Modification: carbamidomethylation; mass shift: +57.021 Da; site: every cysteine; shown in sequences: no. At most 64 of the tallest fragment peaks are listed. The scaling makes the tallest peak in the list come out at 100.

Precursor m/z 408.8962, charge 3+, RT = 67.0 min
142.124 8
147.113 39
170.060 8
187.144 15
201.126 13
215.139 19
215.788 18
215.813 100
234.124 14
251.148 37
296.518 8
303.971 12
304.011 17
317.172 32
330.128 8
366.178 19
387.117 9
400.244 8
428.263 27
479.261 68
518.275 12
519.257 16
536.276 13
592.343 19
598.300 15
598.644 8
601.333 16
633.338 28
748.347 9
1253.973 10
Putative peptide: IHLDLPQNFK [secure, 99%]
PTMs: none; Calculated mass: 1223.6663 Da; Matched intensity: 45%; Bonds covered: 5 of 9; Protein match: E3 ubiquitin-protein ligase RNF14 (RNF14, A0A3Q1LRV8); Residues: 38-47; Measured neutral mass: 1223.667 Da
Marked peaks:
- 147.113: y1 +K
- 536.276: y4 +QNF
- 633.338: y5 +P
- 317.172: y5 2+
- 251.148: b2 +IH
- 479.261: b4 +LD
- 592.343: b5 +L
- 518.275: y4-H2O
- 519.257: y4-NH3
- 366.178: internal HLD

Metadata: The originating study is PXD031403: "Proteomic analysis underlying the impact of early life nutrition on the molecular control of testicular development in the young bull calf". The sample was obtained from Bos taurus. The sample: material: testes parenchyma. Enzyme: trypsin. These are HCD spectra acquired on Q Exactive.